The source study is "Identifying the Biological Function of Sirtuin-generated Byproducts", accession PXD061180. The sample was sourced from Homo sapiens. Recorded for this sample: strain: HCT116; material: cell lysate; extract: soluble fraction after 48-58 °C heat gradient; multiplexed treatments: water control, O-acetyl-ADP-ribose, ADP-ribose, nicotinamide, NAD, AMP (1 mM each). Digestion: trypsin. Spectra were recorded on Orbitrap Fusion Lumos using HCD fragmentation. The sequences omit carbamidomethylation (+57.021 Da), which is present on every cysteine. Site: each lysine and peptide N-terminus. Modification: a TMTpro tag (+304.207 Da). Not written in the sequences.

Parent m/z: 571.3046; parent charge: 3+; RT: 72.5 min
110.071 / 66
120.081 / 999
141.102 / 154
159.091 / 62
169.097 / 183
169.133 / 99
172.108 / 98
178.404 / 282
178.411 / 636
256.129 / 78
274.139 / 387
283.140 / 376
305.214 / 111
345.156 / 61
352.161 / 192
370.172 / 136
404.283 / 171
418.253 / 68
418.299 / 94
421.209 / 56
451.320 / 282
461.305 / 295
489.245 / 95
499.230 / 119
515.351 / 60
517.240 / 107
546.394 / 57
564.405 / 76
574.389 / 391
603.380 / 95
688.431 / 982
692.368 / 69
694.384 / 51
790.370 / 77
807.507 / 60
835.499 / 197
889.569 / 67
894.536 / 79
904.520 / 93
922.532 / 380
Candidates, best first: {"VGLNFSPGQSFPAS": "near certain, 99%"}
Chemical formula: C72[13C]7H119N17[15N]2O23
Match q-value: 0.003
Source protein: Alpha-2-macroglobulin (A2M, Q7SIH1)
Residues: 568-581
Termini: one end was not made by the enzyme
Stretches of unproven order: P7-S10, P12-S14
Interpreted peaks:
immonium F 120.08
b4+ 688.43
b3+ 574.39
y3+ 274.14
b6+ 922.53
int(PGQ) 283.14
b2+ 461.31
b5+ 835.50
int(PA) 169.10
b1+ 404.28
int(PA-CO) 141.10
int(SPGQ) 370.17
whole tag 305.21
int(PGQSF) 517.24
b6-H2O+ 904.52
a6+ 894.54
y3-H2O+ 256.13
y8+ 790.37
a5+ 807.51
a3+ 546.39
y4+ 421.21